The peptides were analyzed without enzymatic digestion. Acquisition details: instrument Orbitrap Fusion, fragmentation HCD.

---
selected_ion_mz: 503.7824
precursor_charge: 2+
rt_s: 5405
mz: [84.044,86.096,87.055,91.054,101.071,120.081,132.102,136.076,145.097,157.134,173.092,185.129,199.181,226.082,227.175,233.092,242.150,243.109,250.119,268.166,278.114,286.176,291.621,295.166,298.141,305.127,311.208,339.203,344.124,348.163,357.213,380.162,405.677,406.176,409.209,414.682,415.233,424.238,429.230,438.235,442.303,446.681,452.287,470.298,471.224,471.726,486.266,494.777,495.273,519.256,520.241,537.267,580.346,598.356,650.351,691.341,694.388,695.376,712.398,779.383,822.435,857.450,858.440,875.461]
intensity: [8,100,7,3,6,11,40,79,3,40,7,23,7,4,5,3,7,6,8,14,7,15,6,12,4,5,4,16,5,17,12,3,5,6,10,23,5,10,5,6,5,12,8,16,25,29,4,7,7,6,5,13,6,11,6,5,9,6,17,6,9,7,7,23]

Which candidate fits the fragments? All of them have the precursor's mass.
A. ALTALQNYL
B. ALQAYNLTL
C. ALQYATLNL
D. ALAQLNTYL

(A)
The matched b and y ions number 13 for A, 5 for B, 5 for C and 6 for D.

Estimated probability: 0.99
Peaks accounted for: y1 = 132.102 | y2 = 295.166 | y3 = 409.209 | y4 = 537.267 | y5 = 650.351 | y7 = 822.435 | b2 = 185.129 | b3 = 286.176 | b4 = 357.213 | b5 = 470.298 | b6 = 598.356 | b7 = 712.398 | b8 = 875.461 | y4-18 = 519.256 | y4-17 = 520.241 | b3-18 = 268.166 | b4-18 = 339.203 | b5-18 = 452.287 | b6-18 = 580.346 | b7-18 = 694.388 | b7-17 = 695.376 | b8-18 = 857.450 | b8-17 = 858.440 | a2 = 157.134 | a5 = 442.303 | p-18^2+ = 494.777 | p-17^2+ = 495.273 | int(TA-28) = 145.097 | int(TA) = 173.092 | int(LQ) = 242.150 | int(QN) = 243.109 | int(NY-28) = 250.119 | int(NY) = 278.114 | imm. Q-17 = 84.044 | imm. L/I = 86.096 | imm. N = 87.055 | imm. Q = 101.071 | imm. Y = 136.076